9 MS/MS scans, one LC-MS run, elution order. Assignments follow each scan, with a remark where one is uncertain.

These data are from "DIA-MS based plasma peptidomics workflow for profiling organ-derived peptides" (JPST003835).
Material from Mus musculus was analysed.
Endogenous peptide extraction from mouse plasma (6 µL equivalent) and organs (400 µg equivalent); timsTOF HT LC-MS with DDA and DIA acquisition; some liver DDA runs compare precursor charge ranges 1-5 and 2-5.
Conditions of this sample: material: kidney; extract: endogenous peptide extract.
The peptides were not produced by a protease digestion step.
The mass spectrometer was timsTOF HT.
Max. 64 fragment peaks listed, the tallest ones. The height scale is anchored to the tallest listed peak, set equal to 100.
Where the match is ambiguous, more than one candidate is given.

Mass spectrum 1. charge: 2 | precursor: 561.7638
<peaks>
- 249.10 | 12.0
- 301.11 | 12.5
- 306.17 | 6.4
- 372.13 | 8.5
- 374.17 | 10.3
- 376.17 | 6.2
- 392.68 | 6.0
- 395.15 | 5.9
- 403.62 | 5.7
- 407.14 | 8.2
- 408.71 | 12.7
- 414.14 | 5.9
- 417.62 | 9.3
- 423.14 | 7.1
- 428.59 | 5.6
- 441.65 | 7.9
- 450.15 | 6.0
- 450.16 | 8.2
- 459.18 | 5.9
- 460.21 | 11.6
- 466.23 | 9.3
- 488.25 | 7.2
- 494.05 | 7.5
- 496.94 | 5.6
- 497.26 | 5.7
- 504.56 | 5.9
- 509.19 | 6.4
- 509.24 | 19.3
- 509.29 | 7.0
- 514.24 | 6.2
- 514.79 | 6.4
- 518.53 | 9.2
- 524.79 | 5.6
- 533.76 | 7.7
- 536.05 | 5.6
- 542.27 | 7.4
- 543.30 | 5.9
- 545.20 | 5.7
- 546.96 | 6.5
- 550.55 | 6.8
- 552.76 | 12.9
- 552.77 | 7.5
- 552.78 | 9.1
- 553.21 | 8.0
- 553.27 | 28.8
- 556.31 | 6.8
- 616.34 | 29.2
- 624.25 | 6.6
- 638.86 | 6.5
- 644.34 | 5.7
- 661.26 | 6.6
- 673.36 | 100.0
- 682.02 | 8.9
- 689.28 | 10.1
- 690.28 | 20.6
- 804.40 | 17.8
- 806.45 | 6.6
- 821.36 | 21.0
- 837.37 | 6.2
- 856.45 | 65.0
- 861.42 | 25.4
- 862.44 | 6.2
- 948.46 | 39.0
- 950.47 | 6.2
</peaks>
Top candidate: SSSGMGGRTPVS
P(correct): 99%
Share of listed intensity explained: 37%; Bond coverage: 7 of 11; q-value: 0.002; Order taken from the database: G7-T9, P10-V11
Peak identities: y7 = 673.36; y10 = 948.46; y6 = 616.34; y9 = 861.42; b9 = 821.36; b11++ = 509.24; y8 = 804.40; precursor-H2O++ = 552.76; b4-H2O = 301.11; b5 = 450.16

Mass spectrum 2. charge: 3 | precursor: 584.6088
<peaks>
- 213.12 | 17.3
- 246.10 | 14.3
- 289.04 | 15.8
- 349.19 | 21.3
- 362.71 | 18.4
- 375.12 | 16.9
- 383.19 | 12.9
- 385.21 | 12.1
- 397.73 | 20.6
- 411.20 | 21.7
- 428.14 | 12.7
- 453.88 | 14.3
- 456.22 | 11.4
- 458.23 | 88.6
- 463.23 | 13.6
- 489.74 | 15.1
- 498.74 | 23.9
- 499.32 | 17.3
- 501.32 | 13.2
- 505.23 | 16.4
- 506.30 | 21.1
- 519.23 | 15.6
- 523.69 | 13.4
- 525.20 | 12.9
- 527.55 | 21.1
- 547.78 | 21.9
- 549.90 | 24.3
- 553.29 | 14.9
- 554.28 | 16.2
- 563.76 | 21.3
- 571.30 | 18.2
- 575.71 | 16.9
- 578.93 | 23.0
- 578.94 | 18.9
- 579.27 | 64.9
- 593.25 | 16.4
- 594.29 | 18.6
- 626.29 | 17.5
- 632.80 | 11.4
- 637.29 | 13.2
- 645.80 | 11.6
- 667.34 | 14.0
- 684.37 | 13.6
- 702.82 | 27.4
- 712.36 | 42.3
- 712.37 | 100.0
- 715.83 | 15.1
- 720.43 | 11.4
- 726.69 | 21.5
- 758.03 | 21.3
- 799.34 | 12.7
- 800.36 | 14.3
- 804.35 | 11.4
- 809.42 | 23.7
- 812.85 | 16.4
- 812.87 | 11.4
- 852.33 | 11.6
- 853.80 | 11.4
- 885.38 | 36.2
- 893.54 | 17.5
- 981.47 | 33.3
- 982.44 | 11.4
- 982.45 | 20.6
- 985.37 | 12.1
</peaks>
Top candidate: KGQKYFDSGDYNMAK
P(correct): 90%
Share of listed intensity explained: 10%; Bond coverage: 4 of 14; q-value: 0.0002; Order taken from the database: K1-D7, S8-D10, M13-K15
Peak identities: y8 = 885.38; precursor-NH3+++ = 578.93; y3 = 349.19; b10++ = 563.76; y5 = 626.29; y4 = 463.23

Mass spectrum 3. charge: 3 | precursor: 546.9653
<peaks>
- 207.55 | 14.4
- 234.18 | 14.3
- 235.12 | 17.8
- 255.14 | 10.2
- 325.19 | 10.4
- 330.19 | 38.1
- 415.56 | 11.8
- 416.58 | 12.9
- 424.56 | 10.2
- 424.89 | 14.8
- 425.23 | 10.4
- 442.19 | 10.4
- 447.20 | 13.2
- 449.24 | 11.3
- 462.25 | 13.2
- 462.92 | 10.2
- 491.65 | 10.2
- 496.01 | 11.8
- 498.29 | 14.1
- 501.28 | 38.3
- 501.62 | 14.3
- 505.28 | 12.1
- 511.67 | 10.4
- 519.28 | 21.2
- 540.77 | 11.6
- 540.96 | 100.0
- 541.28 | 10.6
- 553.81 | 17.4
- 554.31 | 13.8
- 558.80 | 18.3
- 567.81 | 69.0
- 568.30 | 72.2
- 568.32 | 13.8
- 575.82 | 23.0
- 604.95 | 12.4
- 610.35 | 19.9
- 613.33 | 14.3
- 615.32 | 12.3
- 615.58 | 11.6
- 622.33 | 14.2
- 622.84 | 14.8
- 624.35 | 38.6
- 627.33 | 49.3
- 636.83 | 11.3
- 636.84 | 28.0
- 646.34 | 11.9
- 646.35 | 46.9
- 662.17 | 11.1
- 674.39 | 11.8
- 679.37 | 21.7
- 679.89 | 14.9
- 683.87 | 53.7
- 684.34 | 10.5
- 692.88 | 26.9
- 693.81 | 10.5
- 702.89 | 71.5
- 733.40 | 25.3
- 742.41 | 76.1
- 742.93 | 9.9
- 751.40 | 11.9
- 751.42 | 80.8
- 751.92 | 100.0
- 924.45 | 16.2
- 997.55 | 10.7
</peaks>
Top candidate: HPLGGSGSRITAHLVH
P(correct): 90%
Share of listed intensity explained: 61%; Bond coverage: 7 of 15; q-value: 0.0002; Protein match: 3-ketoacyl-CoA thiolase, mitochondrial (Acaa2, Q8BWT1); Organism: Mus musculus; Order taken from the database: S6-A12, H13-L14
Peak identities: precursor-H2O+++ = 540.96; y15++ M+1 = 751.92; y15++ = 751.42; b15++ = 742.41; b12++ M+1 = 568.30; y14++ = 702.89; b12++ = 567.81; b14-H2O++ = 683.87; b13-H2O++ = 627.33; y13++ = 646.35; y15+++ = 501.28; b3-H2O = 330.19; b14++ = 692.88; b15-H2O++ = 733.40; b12-H2O++ = 558.80; b2 = 235.12; b5 = 462.25; y4 = 505.28; precursor-NH3+++ = 541.28; internal PLGG = 325.19; y2 = 255.14

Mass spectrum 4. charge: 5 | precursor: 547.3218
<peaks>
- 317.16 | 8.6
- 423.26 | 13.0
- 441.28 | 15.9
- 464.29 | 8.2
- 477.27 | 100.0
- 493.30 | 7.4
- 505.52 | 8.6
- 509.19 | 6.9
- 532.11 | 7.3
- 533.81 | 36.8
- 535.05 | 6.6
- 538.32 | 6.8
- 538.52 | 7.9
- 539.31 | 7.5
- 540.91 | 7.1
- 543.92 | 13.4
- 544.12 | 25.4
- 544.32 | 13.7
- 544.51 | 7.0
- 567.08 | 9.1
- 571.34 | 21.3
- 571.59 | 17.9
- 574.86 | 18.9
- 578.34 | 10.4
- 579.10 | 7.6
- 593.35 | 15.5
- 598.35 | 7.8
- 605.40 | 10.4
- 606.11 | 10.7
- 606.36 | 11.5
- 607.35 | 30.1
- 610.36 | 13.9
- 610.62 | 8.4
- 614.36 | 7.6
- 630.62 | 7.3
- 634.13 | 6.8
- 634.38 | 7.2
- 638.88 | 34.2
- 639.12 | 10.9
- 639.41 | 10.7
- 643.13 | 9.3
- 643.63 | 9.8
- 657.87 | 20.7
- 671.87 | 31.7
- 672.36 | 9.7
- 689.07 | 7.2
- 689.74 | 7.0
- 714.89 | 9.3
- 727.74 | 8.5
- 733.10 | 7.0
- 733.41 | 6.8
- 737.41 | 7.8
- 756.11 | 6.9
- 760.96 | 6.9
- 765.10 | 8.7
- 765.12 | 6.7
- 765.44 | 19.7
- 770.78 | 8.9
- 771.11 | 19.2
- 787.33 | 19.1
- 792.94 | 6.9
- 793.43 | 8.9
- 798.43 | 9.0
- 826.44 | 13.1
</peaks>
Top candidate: IPRRAPFDLFENKKKKNNIKLY
P(correct): 90%
Share of listed intensity explained: 41%; Bond coverage: 8 of 21; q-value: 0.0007; Protein match: Heat shock protein HSP 90-beta (Hsp90ab1, P11499); Organism: Mus musculus; Order taken from the database: I1-R4, A5-D8, N12-K13, K16-I19, K20-Y22
Peak identities: b8++ = 477.27; b9++ = 533.81; b11++ = 671.87; b10++ = 607.35; precursor-NH3^5 M+1 = 544.12; b19+++ M+1 = 771.11; y9++ = 574.86; precursor-NH3^5 M+2 = 544.32; precursor-NH3^5 = 543.92; y3 = 423.26; b19+++ = 770.78; y11+++ = 464.29; b10-H2O++ = 598.35; y18+++ = 737.41; b15+++ = 614.36; b13++ = 792.94

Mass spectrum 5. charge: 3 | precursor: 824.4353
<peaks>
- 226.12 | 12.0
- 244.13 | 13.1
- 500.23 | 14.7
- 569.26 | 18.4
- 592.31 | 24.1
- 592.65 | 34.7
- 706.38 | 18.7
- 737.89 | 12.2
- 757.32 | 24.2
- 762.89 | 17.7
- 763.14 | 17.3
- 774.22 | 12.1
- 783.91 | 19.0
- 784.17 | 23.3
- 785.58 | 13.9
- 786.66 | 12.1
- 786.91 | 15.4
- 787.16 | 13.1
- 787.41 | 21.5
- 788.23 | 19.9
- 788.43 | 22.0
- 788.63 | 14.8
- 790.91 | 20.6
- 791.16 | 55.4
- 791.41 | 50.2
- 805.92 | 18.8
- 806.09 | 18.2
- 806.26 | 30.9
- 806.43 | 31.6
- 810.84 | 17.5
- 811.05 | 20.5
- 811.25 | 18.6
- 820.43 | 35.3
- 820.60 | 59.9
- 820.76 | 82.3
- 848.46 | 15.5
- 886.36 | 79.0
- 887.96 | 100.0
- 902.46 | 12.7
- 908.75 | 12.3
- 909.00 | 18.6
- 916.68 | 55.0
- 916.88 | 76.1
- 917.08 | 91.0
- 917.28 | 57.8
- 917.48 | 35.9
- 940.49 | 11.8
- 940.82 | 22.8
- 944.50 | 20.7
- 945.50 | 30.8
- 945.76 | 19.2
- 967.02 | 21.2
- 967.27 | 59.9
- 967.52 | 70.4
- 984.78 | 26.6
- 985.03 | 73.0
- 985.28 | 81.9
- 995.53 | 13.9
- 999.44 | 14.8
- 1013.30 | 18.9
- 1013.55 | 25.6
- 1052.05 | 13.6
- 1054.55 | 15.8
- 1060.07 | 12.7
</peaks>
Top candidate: (-17.03)-QEKNTLPTKETIEQEKRSEIS
P(correct): 60%
Peak identities: y15++ = 887.96; y20+++ = 787.41; y16++ = 944.50; y7 = 848.46; y18++ = 1052.05

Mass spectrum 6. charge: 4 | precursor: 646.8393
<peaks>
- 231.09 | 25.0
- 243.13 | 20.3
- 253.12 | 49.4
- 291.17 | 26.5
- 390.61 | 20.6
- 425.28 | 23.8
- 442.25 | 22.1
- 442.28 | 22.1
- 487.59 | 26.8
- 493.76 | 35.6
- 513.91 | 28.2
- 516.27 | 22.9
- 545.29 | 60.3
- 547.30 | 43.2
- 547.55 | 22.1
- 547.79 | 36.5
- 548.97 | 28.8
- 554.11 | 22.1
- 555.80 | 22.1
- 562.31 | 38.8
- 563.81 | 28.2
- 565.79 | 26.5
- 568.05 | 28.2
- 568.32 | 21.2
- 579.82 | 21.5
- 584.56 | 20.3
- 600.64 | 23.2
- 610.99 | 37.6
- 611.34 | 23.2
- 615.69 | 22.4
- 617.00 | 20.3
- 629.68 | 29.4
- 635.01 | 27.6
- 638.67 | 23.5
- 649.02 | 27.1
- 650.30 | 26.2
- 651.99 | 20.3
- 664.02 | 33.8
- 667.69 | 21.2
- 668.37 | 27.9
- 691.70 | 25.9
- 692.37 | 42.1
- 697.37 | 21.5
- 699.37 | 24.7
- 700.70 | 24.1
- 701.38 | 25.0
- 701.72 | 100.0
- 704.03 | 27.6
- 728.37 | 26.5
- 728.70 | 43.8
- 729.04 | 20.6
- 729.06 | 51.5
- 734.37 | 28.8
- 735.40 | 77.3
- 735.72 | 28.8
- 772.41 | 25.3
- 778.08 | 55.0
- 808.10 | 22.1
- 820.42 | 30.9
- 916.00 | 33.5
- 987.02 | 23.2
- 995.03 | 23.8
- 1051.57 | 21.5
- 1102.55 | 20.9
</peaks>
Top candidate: KGQKVGEFSGANKEKLEASITEYA
P(correct): 90%
Share of listed intensity explained: 20%; Bond coverage: 7 of 23; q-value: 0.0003; Protein match: Thioredoxin (Txn, P10639); Organism: Mus musculus; Order taken from the database: K1-K4, V5-A11, N12-E14, K15-E17, A18-S19, T21-E22, Y23-A24
Peak identities: b11++ = 545.29; b22+++ = 778.08; y2 = 253.12; b17+++ = 610.99; b17++ = 916.00; b14+++ = 487.59; b6-NH3++ = 291.17; b20+++ = 701.38; b19++ = 995.03; b4 = 442.28; b20++ = 1051.57

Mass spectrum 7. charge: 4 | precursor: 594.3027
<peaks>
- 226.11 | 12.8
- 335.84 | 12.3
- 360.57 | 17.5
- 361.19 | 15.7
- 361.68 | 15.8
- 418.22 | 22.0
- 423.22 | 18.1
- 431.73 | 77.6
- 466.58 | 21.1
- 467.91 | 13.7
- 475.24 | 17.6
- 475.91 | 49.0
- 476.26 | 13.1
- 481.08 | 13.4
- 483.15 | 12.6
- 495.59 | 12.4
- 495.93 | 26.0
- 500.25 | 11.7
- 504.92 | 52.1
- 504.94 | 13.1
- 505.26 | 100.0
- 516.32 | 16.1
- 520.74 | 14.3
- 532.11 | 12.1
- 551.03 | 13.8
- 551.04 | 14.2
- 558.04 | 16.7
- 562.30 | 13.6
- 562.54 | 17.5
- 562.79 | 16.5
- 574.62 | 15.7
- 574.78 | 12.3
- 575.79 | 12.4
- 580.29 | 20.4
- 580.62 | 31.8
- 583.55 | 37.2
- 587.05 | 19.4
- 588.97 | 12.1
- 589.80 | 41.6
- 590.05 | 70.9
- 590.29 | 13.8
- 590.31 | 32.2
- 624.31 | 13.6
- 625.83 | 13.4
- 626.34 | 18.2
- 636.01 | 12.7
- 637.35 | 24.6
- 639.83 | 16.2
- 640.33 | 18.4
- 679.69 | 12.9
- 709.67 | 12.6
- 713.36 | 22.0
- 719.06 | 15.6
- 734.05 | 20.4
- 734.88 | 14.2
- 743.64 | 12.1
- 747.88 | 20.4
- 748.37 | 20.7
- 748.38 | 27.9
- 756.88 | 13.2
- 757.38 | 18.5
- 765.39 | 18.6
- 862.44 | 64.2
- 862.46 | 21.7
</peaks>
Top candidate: (+42.01)-SRRYDSRTTIFSPEGRLYQ
P(correct): 90%
Share of listed intensity explained: 45%; Bond coverage: 6 of 18; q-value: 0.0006; Protein match: Proteasome subunit alpha type-4 (Psma4, Q9R1P0); Organism: Mus musculus; Order taken from the database: S1-I10, G15-R16, L17-Q19
Peak identities: y7++ = 431.73; precursor-NH3++++ = 590.05; y7 = 862.44; b12+++ = 504.92; b11+++ = 475.91; precursor-H2O++++ = 589.80; b14+++ M+1 = 580.62; b12-H2O++ M+1 = 748.38; b11++ = 713.36; y6-NH3 = 748.37; b14+++ = 580.29; b12-H2O++ = 747.88; y6 = 765.39; b12++ M+1 = 757.38; b10++ M+1 = 640.33; y3 = 423.22; y8++ = 475.24; b10++ = 639.83; y4-NH3 = 562.30; b12++ = 756.88; b9-NH3++ = 574.78

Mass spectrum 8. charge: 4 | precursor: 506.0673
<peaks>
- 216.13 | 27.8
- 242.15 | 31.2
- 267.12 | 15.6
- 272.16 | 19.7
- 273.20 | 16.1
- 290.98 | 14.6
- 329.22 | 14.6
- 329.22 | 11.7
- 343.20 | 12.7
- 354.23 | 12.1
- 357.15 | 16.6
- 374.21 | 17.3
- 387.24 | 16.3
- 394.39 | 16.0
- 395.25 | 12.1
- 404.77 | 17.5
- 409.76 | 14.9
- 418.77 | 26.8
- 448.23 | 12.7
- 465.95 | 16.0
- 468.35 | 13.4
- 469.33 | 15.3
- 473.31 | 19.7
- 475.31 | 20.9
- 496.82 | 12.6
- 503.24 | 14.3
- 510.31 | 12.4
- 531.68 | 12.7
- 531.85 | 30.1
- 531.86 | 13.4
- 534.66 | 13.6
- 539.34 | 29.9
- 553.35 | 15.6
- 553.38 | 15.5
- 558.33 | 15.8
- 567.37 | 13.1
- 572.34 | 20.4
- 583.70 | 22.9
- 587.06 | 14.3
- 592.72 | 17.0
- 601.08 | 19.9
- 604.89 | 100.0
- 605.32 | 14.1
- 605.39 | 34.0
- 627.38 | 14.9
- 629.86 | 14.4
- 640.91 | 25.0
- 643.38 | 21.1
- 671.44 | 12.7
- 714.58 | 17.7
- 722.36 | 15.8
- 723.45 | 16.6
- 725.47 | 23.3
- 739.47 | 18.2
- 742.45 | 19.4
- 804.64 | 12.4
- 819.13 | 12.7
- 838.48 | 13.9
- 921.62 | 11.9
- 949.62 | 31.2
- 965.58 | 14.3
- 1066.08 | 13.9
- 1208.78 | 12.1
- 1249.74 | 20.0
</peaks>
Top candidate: AAISKTAVAPIERVKLLLQ
P(correct): 90%
Share of listed intensity explained: 20%; Bond coverage: 5 of 18; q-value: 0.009; Protein match: ADP/ATP translocase 2 (Slc25a5, P51881); Organism: Mus musculus; Order taken from the database: A1-S4, K5-T6, P10-Q19
Peak identities: y10++ = 604.89; y2-H2O = 242.15; y13++ = 725.47; b7 = 643.38; b6 = 572.34; b8 = 742.45; b4 = 343.20; y10 = 1208.78

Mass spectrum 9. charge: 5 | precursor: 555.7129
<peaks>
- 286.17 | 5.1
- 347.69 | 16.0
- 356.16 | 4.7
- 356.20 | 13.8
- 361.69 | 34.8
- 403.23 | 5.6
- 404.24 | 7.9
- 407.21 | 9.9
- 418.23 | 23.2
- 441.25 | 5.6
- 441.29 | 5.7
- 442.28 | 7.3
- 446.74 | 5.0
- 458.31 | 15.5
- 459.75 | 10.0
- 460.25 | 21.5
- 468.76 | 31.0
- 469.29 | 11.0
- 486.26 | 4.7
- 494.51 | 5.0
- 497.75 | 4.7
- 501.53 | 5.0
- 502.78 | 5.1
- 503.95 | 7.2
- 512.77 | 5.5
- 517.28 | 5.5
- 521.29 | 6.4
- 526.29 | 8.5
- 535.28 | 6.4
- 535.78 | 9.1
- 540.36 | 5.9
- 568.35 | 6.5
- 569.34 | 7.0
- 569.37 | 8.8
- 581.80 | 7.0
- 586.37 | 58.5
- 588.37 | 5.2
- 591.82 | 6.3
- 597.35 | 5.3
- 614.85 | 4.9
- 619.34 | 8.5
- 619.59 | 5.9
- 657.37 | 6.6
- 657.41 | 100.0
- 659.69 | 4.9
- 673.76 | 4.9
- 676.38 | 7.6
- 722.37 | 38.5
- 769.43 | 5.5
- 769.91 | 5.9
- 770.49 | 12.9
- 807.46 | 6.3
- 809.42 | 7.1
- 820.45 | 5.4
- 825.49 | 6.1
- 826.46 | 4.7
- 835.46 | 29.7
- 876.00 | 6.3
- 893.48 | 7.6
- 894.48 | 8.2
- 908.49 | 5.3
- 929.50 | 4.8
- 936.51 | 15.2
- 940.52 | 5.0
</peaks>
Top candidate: (+42.01)-AHRFPALTPEQKKELSEIAQRIVA
P(correct): 90%
Share of listed intensity explained: 60%; Bond coverage: 11 of 23; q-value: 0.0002; Protein match: Fructose-bisphosphate aldolase B (Aldob, Q91Y97); Organism: Mus musculus; Order taken from the database: A1-R3, F4-A6, Q11-K13, E14-E17, R21-A24
Peak identities: y6 = 657.41; y5 = 586.37; b6 = 722.37; b6++ = 361.69; b8++ = 468.76; b7 = 835.46; b7++ = 418.23; y4 = 458.31; b8 = 936.51; internal AQR = 356.20; y7 = 770.49; internal IAQR = 469.29; b8-H2O++ = 459.75; b3 = 407.21; b10++ = 581.80; y5-NH3 = 569.34; a7 = 807.46; b9++ = 517.28; y11++ = 614.85; b16-H2O++ = 929.50